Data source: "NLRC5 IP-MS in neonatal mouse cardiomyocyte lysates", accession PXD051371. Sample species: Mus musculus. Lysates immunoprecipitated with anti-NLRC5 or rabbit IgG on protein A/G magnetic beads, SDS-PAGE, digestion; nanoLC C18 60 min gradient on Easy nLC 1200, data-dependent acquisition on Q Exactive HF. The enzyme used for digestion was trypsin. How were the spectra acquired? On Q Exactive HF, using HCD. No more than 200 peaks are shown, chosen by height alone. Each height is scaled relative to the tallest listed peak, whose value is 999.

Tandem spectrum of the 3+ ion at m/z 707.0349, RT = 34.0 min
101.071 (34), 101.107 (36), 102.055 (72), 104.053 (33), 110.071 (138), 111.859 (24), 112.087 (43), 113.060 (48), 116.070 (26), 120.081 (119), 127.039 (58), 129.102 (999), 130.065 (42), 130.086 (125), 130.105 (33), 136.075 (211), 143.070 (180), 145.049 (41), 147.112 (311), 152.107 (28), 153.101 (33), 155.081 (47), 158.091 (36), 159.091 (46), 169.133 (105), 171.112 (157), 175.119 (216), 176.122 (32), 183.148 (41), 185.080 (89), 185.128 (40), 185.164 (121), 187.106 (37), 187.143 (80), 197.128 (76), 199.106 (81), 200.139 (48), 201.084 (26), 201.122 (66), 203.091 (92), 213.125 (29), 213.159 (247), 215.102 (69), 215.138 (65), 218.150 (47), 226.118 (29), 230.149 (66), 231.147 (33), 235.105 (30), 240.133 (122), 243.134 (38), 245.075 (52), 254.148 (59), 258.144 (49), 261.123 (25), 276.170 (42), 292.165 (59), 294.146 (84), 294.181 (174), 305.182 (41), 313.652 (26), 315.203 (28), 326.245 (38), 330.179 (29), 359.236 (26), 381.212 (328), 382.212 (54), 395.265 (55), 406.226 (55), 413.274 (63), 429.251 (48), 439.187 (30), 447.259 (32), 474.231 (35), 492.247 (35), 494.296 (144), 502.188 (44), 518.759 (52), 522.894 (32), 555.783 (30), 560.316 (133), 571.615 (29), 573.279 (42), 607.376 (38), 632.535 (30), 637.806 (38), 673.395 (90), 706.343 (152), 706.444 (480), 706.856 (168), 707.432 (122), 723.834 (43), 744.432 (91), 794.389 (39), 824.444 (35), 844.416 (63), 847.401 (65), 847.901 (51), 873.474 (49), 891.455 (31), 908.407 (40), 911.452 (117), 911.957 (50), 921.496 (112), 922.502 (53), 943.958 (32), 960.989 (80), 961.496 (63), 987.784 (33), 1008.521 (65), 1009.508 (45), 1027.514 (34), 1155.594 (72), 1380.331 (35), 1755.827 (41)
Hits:
#1 TPVKDRFSAEDEALSNIAR [90%]
Modified residues: none; Molecular formula: C90H147N27O32; Share of listed intensity explained: 18%; Bond coverage: 10 of 18; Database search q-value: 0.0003; Protein: Leucine-rich repeat flightless-interacting protein 2 (Lrrfip2, Q91WK0); Residues: 11-29
Fragment matches: y1 +R = 175.12, y3 +IA = 359.24, y5 +SN = 560.32, y6 +L = 673.40, y7 +A = 744.43, y8 +E = 873.47, y15++ = 847.40, y16++ +K = 911.45, y17++ +V = 960.99, y18++ +P = 1009.51, b2 +TP = 199.11, b13++ = 723.83, y1-NH3 = 158.09, a2 = 171.11, Imm-K = 101.11, Imm-E = 102.06, Imm-R-NH3 = 112.09, Imm-F = 120.08, y1 isotope = 176.12, y15++ isotope = 847.90, y16++ isotope = 911.96, y17++ isotope = 961.50